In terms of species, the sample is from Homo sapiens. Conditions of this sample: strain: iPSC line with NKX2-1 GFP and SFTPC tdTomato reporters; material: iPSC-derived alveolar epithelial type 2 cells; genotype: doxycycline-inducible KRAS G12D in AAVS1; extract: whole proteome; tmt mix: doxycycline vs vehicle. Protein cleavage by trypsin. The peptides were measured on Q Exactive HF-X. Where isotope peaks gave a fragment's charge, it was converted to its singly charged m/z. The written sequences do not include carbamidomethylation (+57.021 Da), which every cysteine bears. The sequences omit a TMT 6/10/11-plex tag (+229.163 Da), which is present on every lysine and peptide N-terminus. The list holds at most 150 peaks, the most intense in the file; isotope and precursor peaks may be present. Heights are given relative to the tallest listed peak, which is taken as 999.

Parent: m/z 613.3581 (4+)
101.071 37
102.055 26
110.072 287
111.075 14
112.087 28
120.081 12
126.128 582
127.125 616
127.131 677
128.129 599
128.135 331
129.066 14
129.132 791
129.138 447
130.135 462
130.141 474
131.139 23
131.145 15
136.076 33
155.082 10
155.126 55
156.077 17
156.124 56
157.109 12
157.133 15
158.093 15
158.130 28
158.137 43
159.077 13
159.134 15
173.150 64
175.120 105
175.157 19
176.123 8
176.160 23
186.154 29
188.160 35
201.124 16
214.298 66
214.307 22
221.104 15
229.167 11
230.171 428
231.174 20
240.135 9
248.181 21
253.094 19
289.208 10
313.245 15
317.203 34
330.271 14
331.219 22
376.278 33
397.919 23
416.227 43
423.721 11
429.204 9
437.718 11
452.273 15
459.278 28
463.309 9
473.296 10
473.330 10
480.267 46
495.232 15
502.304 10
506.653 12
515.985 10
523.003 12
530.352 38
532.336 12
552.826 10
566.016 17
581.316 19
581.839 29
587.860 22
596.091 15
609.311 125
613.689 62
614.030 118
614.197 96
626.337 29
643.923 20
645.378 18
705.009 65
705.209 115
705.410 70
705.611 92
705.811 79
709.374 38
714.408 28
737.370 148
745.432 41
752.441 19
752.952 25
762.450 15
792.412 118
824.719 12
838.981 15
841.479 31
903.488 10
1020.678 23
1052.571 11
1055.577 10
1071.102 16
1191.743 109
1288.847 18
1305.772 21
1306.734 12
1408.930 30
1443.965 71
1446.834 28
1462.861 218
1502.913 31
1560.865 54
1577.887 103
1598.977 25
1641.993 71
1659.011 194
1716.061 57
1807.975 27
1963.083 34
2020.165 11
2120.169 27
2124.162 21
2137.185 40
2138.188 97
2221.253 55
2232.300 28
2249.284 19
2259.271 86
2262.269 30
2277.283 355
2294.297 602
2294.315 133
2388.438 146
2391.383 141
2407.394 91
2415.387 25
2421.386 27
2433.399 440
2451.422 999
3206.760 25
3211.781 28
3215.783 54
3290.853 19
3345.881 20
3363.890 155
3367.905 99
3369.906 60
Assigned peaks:
175.120 y1+
416.227 y4+
1659.011 y11+
331.219 b1+
459.278 b2+
792.412 b5+
157.109 y1-H2O+
158.093 y1-NH3+
1641.993 y11-NH3+
2259.271 b15-NH3+
101.071 Imm-Q
112.087 Imm-R-NH3
120.081 Imm-F
230.171 whole tag
126.128 reporter ion
127.125 reporter ion
127.131 reporter ion
128.129 reporter ion
128.135 reporter ion
129.132 reporter ion
129.138 reporter ion
130.135 reporter ion
130.141 reporter ion
131.139 reporter ion
131.145 reporter ion
176.123 y1+ isotope
231.174 whole tag isotope
Sequences that fit:
1. TQFADSKKTPSRPGSR (prob. 90%)
PTMs: only the fixed ones | Formula: C98[13C]12H183N28[15N]3O31 | Theoretical neutral mass: 2449.4010 Da | Cleavages seen: 5 of 15 | Organism: Homo sapiens